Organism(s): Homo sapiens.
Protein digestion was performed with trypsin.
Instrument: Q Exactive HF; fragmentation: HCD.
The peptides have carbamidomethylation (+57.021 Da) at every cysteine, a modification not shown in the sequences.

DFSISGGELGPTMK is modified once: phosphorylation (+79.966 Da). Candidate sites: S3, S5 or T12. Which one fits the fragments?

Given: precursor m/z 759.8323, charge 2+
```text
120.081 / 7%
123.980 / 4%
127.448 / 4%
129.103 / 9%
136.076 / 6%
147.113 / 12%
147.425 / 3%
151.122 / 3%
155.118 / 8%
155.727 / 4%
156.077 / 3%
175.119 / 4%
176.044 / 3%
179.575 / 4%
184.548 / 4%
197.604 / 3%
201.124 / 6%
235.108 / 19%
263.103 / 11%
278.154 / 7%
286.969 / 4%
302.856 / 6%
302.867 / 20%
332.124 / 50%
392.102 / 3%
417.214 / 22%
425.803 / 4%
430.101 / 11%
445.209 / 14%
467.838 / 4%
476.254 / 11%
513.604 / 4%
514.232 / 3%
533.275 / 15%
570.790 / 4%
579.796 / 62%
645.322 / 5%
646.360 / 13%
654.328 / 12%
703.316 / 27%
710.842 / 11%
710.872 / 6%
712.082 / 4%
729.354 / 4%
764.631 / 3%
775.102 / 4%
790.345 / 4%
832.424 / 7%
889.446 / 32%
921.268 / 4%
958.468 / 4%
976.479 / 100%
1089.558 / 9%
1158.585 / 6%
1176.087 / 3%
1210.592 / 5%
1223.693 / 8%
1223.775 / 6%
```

For b3 at 430.101, y10 at 976.479 and y11 at 1089.558, S3 gives a match and placement on S5 gives none. y5 at 533.275, y9 at 889.446 and y10 at 976.479 can be matched with the modification on S3, but not with it on T12. S3 is the site: DFS(ph)ISGGELGPTMK.

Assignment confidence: 0.99
Fragment matches: 147.113 is y1, 278.154 is y2, 476.254 is y4, 533.275 is y5, 646.360 is y6, 832.424 is y8, 889.446 is y9, 976.479 is y10, 1089.558 is y11, 263.103 is b2, 430.101 is b3, 129.103 is y1-H2O, 958.468 is y10-H2O, 1158.585 is y12-H3PO4, 579.796 is y12-H3PO4++, 332.124 is b3-H3PO4, 445.209 is b4-H3PO4, 235.108 is a2, 710.842 is precursor-H3PO4++, 201.124 is internal-IS, 120.081 is imm(F)